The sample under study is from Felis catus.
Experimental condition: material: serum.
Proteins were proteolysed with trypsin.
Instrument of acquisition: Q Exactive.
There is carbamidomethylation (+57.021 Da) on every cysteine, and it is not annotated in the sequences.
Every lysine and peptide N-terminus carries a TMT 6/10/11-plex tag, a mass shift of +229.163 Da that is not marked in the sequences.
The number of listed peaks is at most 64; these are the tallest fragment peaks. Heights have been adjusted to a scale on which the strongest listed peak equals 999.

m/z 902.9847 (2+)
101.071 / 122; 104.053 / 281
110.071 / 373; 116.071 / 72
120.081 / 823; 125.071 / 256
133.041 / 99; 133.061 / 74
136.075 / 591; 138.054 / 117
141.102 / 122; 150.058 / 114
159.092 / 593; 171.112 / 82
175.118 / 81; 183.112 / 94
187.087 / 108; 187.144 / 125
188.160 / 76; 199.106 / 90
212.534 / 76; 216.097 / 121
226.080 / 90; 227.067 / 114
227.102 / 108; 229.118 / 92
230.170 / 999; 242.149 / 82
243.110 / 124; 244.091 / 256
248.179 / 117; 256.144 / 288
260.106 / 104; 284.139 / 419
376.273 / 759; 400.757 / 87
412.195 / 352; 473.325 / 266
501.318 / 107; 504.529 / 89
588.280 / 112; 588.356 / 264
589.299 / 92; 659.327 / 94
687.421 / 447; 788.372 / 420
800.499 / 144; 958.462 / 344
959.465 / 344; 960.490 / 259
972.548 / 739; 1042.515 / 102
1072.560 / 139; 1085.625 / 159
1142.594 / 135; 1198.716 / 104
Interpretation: ASISVLGDILGSAMQN [confident]
Formula: C74[13C]4H134N19[15N]O26S | From protein: Alpha-2-macroglobulin (A2M, A0ABI7YCN6) | Protein positions: 936-951
Annotated peaks: 133.06 is y(1), 501.32 is b(3), 588.36 is b(4), 687.42 is b(5), 800.50 is b(6), 972.55 is b(8), 1085.63 is b(9), 1198.72 is b(10), 244.09 is y(2)-NH3, 473.33 is a(3), 216.10 is int. GSA, 101.07 is immonium Q, 104.05 is immonium M, 230.17 is intact tag